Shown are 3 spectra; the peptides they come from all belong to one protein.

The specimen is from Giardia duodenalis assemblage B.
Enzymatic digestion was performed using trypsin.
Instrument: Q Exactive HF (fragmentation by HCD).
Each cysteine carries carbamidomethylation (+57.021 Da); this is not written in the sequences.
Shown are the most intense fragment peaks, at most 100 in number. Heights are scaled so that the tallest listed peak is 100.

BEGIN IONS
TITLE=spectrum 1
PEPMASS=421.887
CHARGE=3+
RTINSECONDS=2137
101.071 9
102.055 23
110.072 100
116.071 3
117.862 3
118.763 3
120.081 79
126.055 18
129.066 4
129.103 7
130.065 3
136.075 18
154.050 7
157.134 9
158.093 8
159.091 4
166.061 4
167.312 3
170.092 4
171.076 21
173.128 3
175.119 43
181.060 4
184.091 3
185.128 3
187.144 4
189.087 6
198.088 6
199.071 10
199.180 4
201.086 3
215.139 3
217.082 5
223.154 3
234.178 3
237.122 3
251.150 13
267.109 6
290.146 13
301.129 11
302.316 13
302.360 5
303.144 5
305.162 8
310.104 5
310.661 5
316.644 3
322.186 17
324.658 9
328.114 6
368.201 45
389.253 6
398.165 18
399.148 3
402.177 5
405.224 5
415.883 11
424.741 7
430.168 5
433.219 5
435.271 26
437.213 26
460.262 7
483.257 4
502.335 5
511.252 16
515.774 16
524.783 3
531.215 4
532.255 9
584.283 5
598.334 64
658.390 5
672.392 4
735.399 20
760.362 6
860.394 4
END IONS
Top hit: QSEALHYLFR
P(correct): 0.99
Annotated peaks:
a1	101.071
immonium E	102.055
immonium H	110.072
immonium F	120.081
immonium Y	136.075
internal AL-28	157.134
y1-17	158.093
y1	175.119
internal AL	185.128
internal SE-28	189.087
b2-18	198.088
b2-17	199.071
internal EA	201.086
internal SE	217.082
internal LH-28	223.154
internal LH	251.150
internal HY	301.129
y2-17	305.162
y2	322.186
b6-18^2+	324.658
b3-17	328.114
y5^2+	368.201
b4-18	398.165
b4-17	399.148
p-18^3+	415.883
y6^2+	424.741
y3	435.271
y7^2+	460.262
b5-18	511.252
y8-18^2+	515.774
y8^2+	524.783
y4	598.334
y5	735.399

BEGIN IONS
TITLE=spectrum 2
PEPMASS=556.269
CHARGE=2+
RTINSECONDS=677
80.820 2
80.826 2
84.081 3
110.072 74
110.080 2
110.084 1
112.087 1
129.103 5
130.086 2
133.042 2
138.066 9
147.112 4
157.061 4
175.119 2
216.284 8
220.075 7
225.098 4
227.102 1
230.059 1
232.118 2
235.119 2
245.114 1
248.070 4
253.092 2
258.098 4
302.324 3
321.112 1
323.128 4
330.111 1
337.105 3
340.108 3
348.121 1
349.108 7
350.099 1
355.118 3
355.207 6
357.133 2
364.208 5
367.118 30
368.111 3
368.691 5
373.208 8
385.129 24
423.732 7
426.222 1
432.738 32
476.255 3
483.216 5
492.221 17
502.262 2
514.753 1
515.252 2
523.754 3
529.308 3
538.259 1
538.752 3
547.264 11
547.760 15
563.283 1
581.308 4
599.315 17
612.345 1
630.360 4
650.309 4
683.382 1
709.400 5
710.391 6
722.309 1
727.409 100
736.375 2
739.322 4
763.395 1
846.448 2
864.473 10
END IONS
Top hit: CSHPTRPEK
P(correct): 0.99
Annotated peaks:
immonium K-17	84.081
immonium H	110.072
immonium R-17	112.087
y1-18	129.103
y1-17	130.086
a1	133.042
y1	147.112
a2	220.075
internal SH	225.098
internal PE	227.102
b2-18	230.059
internal HP	235.119
b2	248.070
y6-18^2+	355.207
a3	357.133
y6^2+	364.208
b3-18	367.118
y3	373.208
b3	385.129
y7-18^2+	423.732
y7^2+	432.738
y8^2+	476.255
b8^2+	483.216
y4	529.308
p-18^2+	547.264
p-17^2+	547.760
internal PTRPE	581.308
y5-18	612.345
y5	630.360
y6-18	709.400
b6-17	722.309
y6	727.409
y7	864.473

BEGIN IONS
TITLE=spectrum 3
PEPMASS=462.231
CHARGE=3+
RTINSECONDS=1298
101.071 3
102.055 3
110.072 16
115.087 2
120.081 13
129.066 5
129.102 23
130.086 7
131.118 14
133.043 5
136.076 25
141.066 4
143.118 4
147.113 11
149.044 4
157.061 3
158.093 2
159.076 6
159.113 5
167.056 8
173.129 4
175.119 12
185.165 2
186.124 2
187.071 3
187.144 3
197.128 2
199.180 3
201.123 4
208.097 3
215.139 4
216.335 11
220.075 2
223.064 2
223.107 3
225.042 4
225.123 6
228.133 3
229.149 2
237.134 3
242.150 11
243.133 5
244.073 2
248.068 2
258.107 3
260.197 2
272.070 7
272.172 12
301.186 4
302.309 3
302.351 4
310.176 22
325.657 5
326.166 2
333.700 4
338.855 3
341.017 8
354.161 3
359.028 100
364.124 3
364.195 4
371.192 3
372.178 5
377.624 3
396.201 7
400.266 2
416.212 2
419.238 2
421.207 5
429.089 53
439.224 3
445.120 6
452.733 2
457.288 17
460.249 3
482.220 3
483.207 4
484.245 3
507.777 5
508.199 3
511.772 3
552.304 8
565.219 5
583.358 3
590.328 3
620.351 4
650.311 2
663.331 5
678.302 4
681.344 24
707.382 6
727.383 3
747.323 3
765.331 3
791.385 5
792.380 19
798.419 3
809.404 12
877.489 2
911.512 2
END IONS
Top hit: [-17.0265]-QCVHGISYGKPR
P(correct): 0.99
Annotated peaks:
immonium Q	101.071
immonium H	110.072
immonium C(cam)	133.043
immonium Y	136.076
y1-17	158.093
y1	175.119
y4^2+	229.149
a2	244.073
b2	272.070
y2	272.172
y9^3+	338.855
y3	400.266
y4	457.288
y9^2+	507.777
b4	508.199
b5	565.219
y5	620.351
a6	650.311
b6	678.302
y6	707.382
b7-18	747.323
b7	765.331
y8	877.489

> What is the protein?
Ribosomal protein L15 (QR46_4388, A0A132NNJ2).

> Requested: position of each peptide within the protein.
QSEALHYLFR (15-24), CSHPTRPEK (39-47), QCVHGISYGKPR (74-85).

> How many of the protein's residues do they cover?
31 of 204 amino acid residues (15%).